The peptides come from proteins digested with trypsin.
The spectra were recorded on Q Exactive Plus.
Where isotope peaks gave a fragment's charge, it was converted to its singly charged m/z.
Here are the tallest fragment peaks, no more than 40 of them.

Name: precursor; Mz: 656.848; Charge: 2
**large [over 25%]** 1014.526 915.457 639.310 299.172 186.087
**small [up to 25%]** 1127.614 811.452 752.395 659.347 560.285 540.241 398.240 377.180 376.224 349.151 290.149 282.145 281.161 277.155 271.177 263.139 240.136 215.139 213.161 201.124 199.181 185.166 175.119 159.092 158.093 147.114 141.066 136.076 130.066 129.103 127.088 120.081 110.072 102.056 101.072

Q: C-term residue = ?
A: That is arginine (R).

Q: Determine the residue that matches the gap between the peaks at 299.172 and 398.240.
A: Gap 99.068: valine (V), residue mass 99.068.

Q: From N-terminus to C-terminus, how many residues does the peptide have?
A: A total of 11 residues.

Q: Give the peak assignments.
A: imm Y = 136.076, a2 = 158.093, y1 = 175.119, int LV-28 = 185.166, b2 = 186.087, int LV = 213.161, int VY = 263.139, a3 = 271.177, int YL = 277.155, b3-18 = 281.161, b3-17 = 282.145, y2 = 290.149, b3 = 299.172, int LVY = 376.224, y3 = 377.180, b4 = 398.240, y4 = 540.241, y5 = 639.310, y6 = 752.395, y7 = 915.457, y8 = 1014.526, y9 = 1127.614

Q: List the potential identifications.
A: NALVYLVYSDR 0.99

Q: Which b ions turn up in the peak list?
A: b2, b3 and b4.

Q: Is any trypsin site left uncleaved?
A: Zero.

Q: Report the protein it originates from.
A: CreA family protein (ALP65_02386, A0A069PY99), residues 122 to 132; the same sequence is also encoded elsewhere (other genes: 2).